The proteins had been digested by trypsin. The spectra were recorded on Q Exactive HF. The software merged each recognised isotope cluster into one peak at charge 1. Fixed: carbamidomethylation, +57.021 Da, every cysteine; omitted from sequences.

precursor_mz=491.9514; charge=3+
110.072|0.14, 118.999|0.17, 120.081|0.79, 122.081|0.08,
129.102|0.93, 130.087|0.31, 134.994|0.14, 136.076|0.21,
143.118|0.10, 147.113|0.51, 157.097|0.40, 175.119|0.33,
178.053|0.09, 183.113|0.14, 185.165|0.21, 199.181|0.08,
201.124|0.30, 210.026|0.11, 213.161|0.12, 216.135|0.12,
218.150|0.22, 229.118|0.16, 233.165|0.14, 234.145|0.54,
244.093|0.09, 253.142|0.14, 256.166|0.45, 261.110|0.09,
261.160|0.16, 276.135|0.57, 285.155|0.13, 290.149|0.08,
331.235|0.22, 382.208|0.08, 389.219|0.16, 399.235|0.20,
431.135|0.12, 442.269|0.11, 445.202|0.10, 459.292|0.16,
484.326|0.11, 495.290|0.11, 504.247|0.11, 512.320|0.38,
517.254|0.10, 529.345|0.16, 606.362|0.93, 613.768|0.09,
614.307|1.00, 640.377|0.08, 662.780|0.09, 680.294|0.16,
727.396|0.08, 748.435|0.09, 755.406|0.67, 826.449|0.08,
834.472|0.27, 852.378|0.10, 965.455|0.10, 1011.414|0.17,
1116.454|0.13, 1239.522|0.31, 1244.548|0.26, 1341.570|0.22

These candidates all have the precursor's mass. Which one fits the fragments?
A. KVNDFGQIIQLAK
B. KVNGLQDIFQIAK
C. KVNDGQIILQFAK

The answer is B, KVNGLQDIFQIAK. A count of matched b and y ions gives 4 for A, 10 for B and 5 for C.

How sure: very high, 99%
Ions assigned: 129.102 y1-H2O | 606.362 y5 | 120.081 imm(F) | 755.406 b7 | 147.113 y1 | 512.320 b5 | 130.087 y1-NH3 | 201.124 y2-NH3 | 834.472 y7 | 331.235 y3 | 218.150 y2 | 399.235 b4 | 459.292 y4 | 389.219 internal IFQ | 285.155 internal NGL | 495.290 b5-NH3 | 442.269 y4-NH3 | 484.326 a5 | 504.247 internal QDIF | 382.208 b4-NH3 | 640.377 b6